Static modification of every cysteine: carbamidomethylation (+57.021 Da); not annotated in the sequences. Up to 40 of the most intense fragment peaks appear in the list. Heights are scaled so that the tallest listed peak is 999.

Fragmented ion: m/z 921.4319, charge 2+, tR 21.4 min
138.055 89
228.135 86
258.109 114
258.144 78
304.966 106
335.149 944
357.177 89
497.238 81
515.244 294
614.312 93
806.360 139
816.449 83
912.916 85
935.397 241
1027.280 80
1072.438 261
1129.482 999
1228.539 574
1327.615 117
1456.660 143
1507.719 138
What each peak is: 1129.482 = y9, 335.149 = y2, 1228.539 = y10, 515.244 = b5, 935.397 = y7, 1456.660 = y12, 806.360 = y6, 1507.719 = b14, 1327.615 = y11, 258.109 = int. QE, 614.312 = b6, 357.177 = int. VQE, 228.135 = int. VQ, 912.916 = p-NH3^2, 497.238 = b5-H2O, 258.144 = b3
Peptide matches:
  SAVQEVVGHENNKDCR (confidence 99%)
Modified residues: only the fixed ones | Elemental formula: C73H120N26O28S | Monoisotopic mass: 1840.8486 Da | Precursor mass error: +0.3 ppm | Explained intensity: 87% | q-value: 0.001 | From protein: Coronin (DPMN_056136, A0A9D4CR63) | Taxon: Dreissena polymorpha | Stretches of unproven order: S1-V3, G8-H9, N11-D14, C15-R16

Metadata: This one is from Dreissena polymorpha. The peptides result from digestion with trypsin. What were the spectra measured on? Q Exactive.